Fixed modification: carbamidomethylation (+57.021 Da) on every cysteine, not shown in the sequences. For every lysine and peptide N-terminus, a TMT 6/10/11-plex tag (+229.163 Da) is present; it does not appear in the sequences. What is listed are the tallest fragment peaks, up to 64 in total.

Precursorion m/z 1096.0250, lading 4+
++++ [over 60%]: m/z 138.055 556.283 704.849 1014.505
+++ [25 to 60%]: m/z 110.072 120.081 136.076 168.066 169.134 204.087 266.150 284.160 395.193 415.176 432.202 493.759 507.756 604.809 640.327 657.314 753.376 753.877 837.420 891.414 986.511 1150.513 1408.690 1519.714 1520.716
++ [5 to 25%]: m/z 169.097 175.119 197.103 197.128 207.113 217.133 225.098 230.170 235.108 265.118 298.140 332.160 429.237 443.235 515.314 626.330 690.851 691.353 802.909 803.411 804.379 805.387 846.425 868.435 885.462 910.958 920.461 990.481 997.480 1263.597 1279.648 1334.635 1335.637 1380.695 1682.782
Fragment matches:
m/z 175.12: y1 +R
m/z 432.20: y3 +PC
m/z 657.31: y5 +PQ
m/z 804.38: y6 +F
m/z 891.41: y7 +S
m/z 990.48: y8 +V
m/z 1150.51: y9 +C
m/z 1263.60: y10 +L
m/z 1334.64: y11 +A
m/z 1519.71: y13 +GQ
m/z 1682.78: y14 +Y
m/z 515.31: b2 +ER
m/z 885.46: b6
m/z 443.24: b6^2+
m/z 1014.51: b7 +E
m/z 507.76: b7^2+
m/z 556.28: b8^2+ +P
m/z 604.81: b9^2+ +P
m/z 1279.65: b10 +A
m/z 640.33: b10^2+
m/z 1408.69: b11 +E
m/z 704.85: b11^2+
m/z 753.38: b12^2+ +P
m/z 802.91: b13^2+ +V
m/z 846.43: b14^2+ +S
m/z 415.18: y3-NH3
m/z 868.44: b6-NH3
m/z 997.48: b7-NH3
m/z 837.42: b14-H2O^2+
m/z 910.96: b15-H2O^2+
m/z 986.51: a7
m/z 1380.70: a11
m/z 169.10: int(PA)
m/z 169.13: int(PV-CO)
m/z 197.10: int(SH-CO)
m/z 197.13: int(PV)
m/z 207.11: int(SF-CO)
m/z 225.10: int(SH)
m/z 235.11: int(SF)
m/z 265.12: int(YT)
m/z 266.15: int(PPA)
m/z 284.16: int(PVS)
m/z 298.14: int(PAE)
m/z 332.16: int(PFS)
m/z 395.19: int(EPPA)
m/z 110.07: immonium H
m/z 120.08: immonium F
m/z 136.08: immonium Y
m/z 230.17: intact tag
m/z 753.88: b12^2+ isotope
m/z 803.41: b13^2+ isotope
m/z 1335.64: y11 isotope
m/z 1520.72: y13 isotope
Suggested sequence: ERPGSEEPPAEPVSFYTQPFSHYGQALCVSFPQPCR (confidence 0.99)
PTMs: only the fixed ones
Chemical formula: C193[13C]4H287N50[15N]O59S2
Calculated mass: 4380.0571 Da
Precursor error: +3.1 ppm
Protein: Aminopeptidase B (RNPEP, Q9H4A4)
Taxon: Homo sapiens

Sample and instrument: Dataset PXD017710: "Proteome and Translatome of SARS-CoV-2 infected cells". The biological source of the sample is Homo sapiens. Conditions of this sample: run type: fraction series; material: cells; fraction: 5. Enzyme used for proteolysis: trypsin. The measurements used Q Exactive HF as the mass spectrometer and HCD for fragmentation.